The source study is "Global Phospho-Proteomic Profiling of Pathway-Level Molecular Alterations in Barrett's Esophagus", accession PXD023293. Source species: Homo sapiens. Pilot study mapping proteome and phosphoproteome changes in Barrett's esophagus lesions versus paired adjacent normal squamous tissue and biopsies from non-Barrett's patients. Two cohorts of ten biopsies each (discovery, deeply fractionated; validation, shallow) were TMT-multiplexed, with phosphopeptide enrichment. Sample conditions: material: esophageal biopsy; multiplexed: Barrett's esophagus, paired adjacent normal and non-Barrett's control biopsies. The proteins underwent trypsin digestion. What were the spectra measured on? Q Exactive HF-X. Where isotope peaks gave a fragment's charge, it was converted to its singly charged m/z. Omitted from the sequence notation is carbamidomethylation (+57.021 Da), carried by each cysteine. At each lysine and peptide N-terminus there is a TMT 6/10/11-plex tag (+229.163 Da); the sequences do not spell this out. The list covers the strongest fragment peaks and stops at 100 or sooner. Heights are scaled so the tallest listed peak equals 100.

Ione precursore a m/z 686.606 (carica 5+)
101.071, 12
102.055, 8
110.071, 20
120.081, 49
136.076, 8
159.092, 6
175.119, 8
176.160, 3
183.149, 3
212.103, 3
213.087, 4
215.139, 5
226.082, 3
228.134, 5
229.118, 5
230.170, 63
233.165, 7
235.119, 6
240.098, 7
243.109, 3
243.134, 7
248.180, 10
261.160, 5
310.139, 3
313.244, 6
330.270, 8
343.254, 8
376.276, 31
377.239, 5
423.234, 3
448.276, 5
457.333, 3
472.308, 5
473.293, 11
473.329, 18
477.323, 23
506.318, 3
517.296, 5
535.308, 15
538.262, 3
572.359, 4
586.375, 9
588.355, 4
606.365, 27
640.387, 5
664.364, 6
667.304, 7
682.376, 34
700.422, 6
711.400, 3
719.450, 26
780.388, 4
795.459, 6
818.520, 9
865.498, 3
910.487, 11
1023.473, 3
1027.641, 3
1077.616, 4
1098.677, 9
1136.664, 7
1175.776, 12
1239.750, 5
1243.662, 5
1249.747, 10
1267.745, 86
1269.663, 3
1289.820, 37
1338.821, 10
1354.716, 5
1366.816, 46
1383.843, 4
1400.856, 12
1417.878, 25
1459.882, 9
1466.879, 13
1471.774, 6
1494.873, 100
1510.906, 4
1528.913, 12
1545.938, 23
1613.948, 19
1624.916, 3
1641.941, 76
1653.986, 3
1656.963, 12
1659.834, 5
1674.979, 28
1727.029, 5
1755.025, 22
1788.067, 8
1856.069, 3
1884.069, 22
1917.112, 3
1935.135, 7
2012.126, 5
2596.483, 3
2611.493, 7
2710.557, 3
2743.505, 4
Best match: FASFIDKVQFLEQQNKVLETK (99%)
Modified residues: only the fixed ones | Formula: C148[13C]16H262N32[15N]4O42 | Share of listed intensity explained: 81% | Bonds covered: 20 of 20 | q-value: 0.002 | Protein match: Keratin, type II cytoskeletal 4 (KRT4, P19013) | Organism: Homo sapiens | Neutral mass: 3427.994 Da | Residues the ladder does not order: none
Identified fragments: y1 = 376.276 | y2 = 477.323 | y3 = 606.365 | y4 = 719.450 | y5 = 818.520 | y6 = 1175.776 | y7 = 1289.820 | y8 = 1417.878 | y8(3+) = 473.293 | y9 = 1545.938 | y10 = 1674.979 | y11 = 1788.067 | y12 = 1935.135 | b1 = 377.239 | b2 = 448.276 | b3 = 535.308 | b4 = 682.376 | b5 = 795.459 | b6 = 910.487 | b7 = 1267.745 | b8 = 1366.816 | b9 = 1494.873 | b10 = 1641.941 | b11 = 1755.025 | b12 = 1884.069 | b13 = 2012.126 | b16 = 2611.493 | b17 = 2710.557 | y3-H2O = 588.355 | y8-NH3 = 1400.856 | y9-NH3 = 1528.913 | y10-H2O = 1656.963 | y12-H2O = 1917.112 | b3-H2O = 517.296 | b4-H2O = 664.364 | b10-NH3 = 1624.916 | a7 = 1239.750 | a8 = 1338.821 | a9 = 1466.879 | a10 = 1613.948 | a11 = 1727.029 | a12 = 1856.069 | int(LE-CO) = 215.139 | int(VQ) = 228.134 | int(ID) = 229.118 | int(FI-CO) = 233.165 | int(QN) = 243.109 | int(LE) = 243.134 | int(FI) = 261.160 | int(KV) = 457.333 | int(NK) = 472.308 | int(DKV) = 572.359 | int(IDK) = 586.375 | int(DKVQ) = 700.422 | imm Q = 101.071 | imm E = 102.055 | imm F = 120.081 | tag ion = 230.170